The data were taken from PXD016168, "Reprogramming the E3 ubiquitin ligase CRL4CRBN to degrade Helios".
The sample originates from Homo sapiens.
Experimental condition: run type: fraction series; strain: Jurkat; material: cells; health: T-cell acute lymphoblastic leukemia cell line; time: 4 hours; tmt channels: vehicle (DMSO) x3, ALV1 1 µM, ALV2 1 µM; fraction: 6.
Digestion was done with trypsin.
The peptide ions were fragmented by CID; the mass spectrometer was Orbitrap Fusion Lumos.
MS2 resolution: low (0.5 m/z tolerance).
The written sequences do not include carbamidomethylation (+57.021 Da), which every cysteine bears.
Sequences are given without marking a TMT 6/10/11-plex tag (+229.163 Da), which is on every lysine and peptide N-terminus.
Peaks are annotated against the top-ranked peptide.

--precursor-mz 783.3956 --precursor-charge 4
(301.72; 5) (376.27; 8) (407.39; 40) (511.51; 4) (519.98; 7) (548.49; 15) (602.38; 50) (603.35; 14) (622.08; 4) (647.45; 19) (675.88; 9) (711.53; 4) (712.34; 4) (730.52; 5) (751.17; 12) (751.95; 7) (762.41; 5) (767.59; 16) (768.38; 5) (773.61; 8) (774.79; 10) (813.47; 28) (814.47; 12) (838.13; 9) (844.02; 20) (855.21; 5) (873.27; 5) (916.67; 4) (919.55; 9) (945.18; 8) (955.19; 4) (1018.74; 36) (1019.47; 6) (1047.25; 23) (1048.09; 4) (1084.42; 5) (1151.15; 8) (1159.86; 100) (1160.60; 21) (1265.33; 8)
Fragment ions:
1159.86: b_21(2+)
602.38: y_3 or b_4
407.39: y_5(2+)
1018.74: b_18(2+)
813.47: y_5
1047.25: b_19(2+)
844.02: y_22(3+)
647.45: b_11(2+)
548.49: y_8(2+)
814.47: y_5 isotope
919.55: y_15(2+)
1265.33: y_22(2+) or b_23(2+)
945.18: b_17(2+)
376.27: y_1
519.98: y_7(2+)
730.52: b_5
855.21: y_14(2+)
762.41: y_12(2+)
1084.42: y_19(2+)
873.27: b_15(2+)
916.67: b_16(2+)
622.08: y_9(2+)
712.34: b_5-H2O
955.19: y_16(2+)
Assignment: AVTTQSFGSNAEGQHSGFGPQPNPEK, very strong, 99%
Formula: C130[13C]8H210N36[15N]2O45 | Cleavages seen: 14 of 25 | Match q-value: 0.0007 | Precursor neutral mass: 3129.553 Da | Termini: one end was not made by the enzyme | Order not shown by the fragments: A1-T4, S6-F7, G8-N10, G13-Q14, P20-Q21, P22-E25